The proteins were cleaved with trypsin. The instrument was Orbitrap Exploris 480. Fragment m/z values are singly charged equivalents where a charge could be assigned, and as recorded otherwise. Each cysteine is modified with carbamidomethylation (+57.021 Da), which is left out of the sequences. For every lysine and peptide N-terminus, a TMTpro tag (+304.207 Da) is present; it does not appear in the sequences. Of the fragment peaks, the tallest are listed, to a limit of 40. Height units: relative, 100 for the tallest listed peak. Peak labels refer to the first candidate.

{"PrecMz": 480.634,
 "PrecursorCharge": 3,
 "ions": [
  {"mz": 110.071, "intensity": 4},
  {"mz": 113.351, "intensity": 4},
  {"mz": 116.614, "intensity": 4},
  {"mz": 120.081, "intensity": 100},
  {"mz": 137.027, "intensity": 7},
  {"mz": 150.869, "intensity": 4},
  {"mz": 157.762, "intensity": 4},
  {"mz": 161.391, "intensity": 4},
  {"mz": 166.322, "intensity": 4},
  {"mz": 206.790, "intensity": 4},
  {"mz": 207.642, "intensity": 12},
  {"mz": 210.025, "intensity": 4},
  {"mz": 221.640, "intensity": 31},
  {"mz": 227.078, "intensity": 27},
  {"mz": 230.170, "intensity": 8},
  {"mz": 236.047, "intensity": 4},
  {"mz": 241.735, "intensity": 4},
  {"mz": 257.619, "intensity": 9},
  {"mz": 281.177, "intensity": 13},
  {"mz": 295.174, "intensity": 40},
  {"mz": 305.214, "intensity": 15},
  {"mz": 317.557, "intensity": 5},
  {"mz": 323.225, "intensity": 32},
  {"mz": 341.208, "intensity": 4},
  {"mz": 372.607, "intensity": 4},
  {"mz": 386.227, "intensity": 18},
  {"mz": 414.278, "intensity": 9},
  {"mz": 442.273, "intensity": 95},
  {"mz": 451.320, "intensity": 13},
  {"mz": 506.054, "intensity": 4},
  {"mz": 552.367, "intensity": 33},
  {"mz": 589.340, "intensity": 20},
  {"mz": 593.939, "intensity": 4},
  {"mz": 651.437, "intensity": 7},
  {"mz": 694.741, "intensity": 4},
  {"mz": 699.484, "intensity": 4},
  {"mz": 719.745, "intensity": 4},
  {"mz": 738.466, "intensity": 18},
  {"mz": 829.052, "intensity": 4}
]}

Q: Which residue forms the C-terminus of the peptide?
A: Lysine, i.e. K.

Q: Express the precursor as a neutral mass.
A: 1438.880 Da, the result of (m/z minus 1.00728) times 3.

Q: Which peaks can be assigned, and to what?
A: immonium H (110.07), immonium F (120.08), b1^2+ (221.64), b2^2+ (295.17), tag ion (305.21), b4-H2O^2+ (386.23), a1 (414.28), b1 (442.27), y1 (451.32), y2 (552.37), b2 (589.34), y3 (651.44), y4 (738.47)

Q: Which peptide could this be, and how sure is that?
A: HFLSVTK
Match confidence: 0.99
Runners-up: none

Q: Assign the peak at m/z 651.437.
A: Identity of m/z 651.437: y3 - the last 3 residues (VTK), charge 1+.

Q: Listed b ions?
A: b1 and b2.

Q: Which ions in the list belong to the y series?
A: y1, y2, y3 and y4.